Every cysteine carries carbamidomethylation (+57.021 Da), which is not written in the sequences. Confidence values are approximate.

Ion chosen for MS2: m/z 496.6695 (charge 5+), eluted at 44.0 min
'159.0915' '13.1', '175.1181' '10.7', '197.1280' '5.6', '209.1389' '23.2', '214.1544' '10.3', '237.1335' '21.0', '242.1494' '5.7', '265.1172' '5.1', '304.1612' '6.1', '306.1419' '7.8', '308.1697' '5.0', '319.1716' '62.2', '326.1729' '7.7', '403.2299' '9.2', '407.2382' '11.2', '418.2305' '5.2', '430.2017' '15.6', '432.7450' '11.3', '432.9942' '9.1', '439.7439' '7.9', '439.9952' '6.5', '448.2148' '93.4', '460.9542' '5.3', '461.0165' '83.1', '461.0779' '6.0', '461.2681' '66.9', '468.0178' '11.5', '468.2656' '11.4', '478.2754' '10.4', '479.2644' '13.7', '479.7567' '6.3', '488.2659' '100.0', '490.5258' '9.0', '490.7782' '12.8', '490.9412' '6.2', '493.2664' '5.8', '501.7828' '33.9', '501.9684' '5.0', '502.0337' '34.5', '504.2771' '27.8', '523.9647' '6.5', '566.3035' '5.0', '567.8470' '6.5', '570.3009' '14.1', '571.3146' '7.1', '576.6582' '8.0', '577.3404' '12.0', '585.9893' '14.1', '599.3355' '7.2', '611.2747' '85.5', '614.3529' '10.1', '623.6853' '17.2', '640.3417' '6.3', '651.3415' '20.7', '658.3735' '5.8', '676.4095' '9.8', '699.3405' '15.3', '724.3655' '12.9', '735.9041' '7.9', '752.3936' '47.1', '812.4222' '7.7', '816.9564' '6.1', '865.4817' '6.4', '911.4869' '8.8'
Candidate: HVAVYHKGRFFKVWLYEGSR
How sure: 0.99
Modified residues: none | Calculated mass: 2478.3073 Da | Mass error: +1.5 ppm | Explained intensity: 38% | Bond coverage: 12 of 19 | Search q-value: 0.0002 | Source protein: Carnitine O-palmitoyltransferase 1, muscle isoform (Cpt1b, Q924X2) | Protein positions: 334-353 | Protein's organism: Mus musculus | Residues the ladder does not order: H1-V2, H6-K7, G8-K12, G18-S19
Peak labels:
- y4, 448.2148
- y5, 611.2747
- y3, 319.1716
- a2, 209.1389
- b2, 237.1335
- b15^3, 623.6853
- y4-18, 430.2017
- b5, 570.3009
- b14^3, 585.9893
- imm. W, 159.0915
- y6, 724.3655
- b4, 407.2382
- y1, 175.1181
- b12^2, 735.9041
- y5^2, 306.1419
- b13^3, 523.9647
- b12^3, 490.9412
- precursor-17^5, 493.2664
- b7^2, 418.2305
- b3, 308.1697
Looks chimeric with: QLTFTVER (2+), giving b2 242.1494, y2 304.1612, y3 403.2299, y4 504.2771, y5 651.3415, y6 752.3936

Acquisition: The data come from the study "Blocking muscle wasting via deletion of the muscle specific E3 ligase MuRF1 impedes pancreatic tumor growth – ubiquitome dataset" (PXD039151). The origin of the sample is Mus musculus. Sample conditions: material: tibialis anterior muscle (pooled); extract: diGly (K-ε-GG) ubiquitin remnant peptide enrichment. Proteins were subjected to digestion with trypsin. MS/MS on Orbitrap Fusion Lumos, fragmentation by HCD.